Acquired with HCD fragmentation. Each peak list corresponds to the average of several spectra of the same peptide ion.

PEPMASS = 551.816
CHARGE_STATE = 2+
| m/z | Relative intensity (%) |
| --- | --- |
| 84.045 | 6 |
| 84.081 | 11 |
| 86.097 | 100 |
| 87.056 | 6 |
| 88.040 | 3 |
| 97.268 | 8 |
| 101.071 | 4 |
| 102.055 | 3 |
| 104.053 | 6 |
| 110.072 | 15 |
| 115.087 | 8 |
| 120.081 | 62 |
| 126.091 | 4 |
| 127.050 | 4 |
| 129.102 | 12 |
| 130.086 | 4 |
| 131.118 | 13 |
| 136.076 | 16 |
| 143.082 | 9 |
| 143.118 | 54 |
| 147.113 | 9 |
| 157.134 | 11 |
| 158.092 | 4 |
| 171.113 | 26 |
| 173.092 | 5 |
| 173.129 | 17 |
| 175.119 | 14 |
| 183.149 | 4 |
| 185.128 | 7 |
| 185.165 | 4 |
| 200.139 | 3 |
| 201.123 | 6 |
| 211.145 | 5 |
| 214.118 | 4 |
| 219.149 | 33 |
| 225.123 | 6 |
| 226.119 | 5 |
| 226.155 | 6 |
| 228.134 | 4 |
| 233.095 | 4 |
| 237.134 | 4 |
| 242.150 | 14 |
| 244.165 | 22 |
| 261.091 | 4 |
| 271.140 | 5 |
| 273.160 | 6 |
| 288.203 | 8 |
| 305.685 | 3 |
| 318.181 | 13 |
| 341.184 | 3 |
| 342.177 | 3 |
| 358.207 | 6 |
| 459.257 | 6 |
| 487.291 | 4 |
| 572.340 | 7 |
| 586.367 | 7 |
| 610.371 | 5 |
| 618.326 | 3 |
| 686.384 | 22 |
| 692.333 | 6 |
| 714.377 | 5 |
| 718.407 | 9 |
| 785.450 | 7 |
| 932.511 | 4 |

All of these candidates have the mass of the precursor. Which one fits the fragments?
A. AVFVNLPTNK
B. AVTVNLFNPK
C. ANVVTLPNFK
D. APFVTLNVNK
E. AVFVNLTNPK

E
Counting the matched b and y ions gives 8 for A, 5 for B, 1 for C, 1 for D and 10 for E.

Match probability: 99%
Interpreted peaks:
84.081 → immonium K-17
86.097 → immonium L/I
87.056 → immonium N
120.081 → immonium F
129.102 → y1-18
130.086 → y1-17
143.118 → a2
147.113 → y1
171.113 → b2
200.139 → internal NL-28
214.118 → internal VN
226.155 → y2-18
228.134 → internal NL
244.165 → y2
318.181 → b3
341.184 → y3-17
358.207 → y3
459.257 → y4
572.340 → y5
686.384 → y6
785.450 → y7
932.511 → y8